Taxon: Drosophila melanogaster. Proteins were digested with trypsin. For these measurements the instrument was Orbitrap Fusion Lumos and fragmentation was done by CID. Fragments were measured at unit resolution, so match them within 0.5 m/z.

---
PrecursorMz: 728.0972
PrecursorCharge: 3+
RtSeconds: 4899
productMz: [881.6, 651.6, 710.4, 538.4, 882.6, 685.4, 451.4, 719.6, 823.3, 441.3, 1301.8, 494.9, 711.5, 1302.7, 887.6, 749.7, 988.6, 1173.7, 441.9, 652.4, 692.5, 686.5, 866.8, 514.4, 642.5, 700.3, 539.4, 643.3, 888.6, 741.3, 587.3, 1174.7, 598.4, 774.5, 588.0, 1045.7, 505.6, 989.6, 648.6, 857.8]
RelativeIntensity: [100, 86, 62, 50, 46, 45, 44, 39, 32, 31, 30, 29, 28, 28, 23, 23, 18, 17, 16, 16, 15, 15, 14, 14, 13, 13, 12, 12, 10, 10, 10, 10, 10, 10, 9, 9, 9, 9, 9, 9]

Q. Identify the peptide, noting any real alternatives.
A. (+304.21)-VLEQLTGQQPVFSK(+304.21) - very strong

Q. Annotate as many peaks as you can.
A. 451.4 (y1 +K(+304.21)), 538.4 (y2 +S), 685.4 (y3 +F), 881.6 (y5 +PV), 441.3 (y5 2+), 648.6 (y9 2+), 774.5 (b4), 887.6 (b5 +L), 988.6 (b6 +T), 494.9 (b6 2+), 1045.7 (b7 +G), 1173.7 (b8 +Q), 587.3 (b8 2+), 1301.8 (b9 +Q), 651.6 (b9 2+), 700.3 (b10 2+ +P), 749.7 (b11 2+ +V), 823.3 (b12 2+ +F), 866.8 (b13 2+ +S), 514.4 (b7-H2O 2+), 642.5 (b9-H2O 2+), 539.4 (y2 isotope), 686.5 (y3 isotope), 882.6 (y5 isotope), 888.6 (b5 isotope), 989.6 (b6 isotope), 1174.7 (b8 isotope), 1302.7 (b9 isotope)